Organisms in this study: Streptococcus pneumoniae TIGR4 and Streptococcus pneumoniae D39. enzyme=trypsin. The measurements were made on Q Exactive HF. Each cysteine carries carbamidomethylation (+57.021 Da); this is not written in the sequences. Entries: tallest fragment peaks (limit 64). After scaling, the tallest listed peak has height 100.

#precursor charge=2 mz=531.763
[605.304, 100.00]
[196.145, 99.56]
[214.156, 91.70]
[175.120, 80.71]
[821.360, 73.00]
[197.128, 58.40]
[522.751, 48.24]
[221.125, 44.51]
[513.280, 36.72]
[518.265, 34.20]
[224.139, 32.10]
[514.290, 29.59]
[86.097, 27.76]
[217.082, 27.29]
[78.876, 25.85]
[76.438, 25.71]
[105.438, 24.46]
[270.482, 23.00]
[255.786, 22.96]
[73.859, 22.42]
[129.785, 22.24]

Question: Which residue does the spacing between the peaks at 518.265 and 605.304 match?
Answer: With a residue mass of 87.032, serine (S) matches the gap of 87.039.

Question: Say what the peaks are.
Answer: 86.097 immonium L/I | 175.120 y1 | 214.156 a2 | 217.082 int. SE | 224.139 b2-H2O | 518.265 y4 | 522.751 prec-H2O++ | 605.304 y5 | 821.360 y7

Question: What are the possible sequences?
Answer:
#1 QISESQNTR, probability 98%

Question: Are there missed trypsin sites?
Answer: Missed cleavages: none.

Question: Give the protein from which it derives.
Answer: GTPase Der (der, Q04J64, Streptococcus pneumoniae), residues 345 to 353.